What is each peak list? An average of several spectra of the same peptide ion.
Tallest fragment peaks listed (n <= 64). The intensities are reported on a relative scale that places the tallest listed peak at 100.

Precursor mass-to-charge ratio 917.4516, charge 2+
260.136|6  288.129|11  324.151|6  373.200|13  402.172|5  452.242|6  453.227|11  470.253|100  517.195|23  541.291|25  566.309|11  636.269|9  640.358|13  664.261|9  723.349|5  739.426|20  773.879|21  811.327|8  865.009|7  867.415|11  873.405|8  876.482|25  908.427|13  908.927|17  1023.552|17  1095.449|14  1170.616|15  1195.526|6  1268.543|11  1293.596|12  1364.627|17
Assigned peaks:
ion	m/z
a2	260.136
b2	288.129
int. PPE	324.151
y3	373.200
b3	402.172
y4-H2O	452.242
y4-NH3	453.227
y4	470.253
b4	517.195
y5	541.291
a5	636.269
y6	640.358
b5	664.261
y7	739.426
y13++	773.879
b6	811.327
y8	876.482
precursor-H2O++	908.427
precursor-NH3++	908.927
y9	1023.552
b8	1095.449
y10	1170.616
b10	1293.596
b11	1364.627
Leading candidate: TWNDFFFHVVAPPEK (prob. 99%)
Chemical formula: C90H120N20O22
Calculated mass: 1832.8886 Da
Explained intensity: 88%
Bond coverage: 11 of 14
Stretches of unproven order: T1-W2, P13-K15

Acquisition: The sample under study is from Zea mays. Frag. method: CID.